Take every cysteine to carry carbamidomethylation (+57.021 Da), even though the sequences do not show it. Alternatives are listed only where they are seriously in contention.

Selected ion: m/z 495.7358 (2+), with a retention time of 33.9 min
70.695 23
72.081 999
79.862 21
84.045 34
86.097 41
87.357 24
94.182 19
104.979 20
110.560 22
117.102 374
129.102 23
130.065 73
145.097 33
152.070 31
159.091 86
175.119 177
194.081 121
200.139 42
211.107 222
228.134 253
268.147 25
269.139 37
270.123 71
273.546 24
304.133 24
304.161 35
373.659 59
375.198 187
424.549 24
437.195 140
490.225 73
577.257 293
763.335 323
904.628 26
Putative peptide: VQWSDAER (confidence 0.99)
Elemental formula: C42H63N13O15 | Calculated mass: 989.4567 Da | Precursor mass error: +0.4 ppm | Share of listed intensity explained: 73% | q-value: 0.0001 | Neutral mass: 989.457 Da | Stretches of unproven order: V1-Q2
Peaks accounted for:
175.119 y1
304.161 y2
375.198 y3
490.225 y4
577.257 y5
763.335 y6
228.134 b2
373.659 y6-NH3 2+
437.195 y7-H2O 2+
211.107 b2-NH3
200.139 a2
72.081 imm V
84.045 imm E-H2O
159.091 imm W

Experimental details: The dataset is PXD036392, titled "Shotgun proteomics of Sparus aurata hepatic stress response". Sample species: Sparus aurata. The sample: material: liver; trial: overcrowding; time: 54 days. The enzyme used for digestion was trypsin. The experiment used Q Exactive as its mass spectrometer.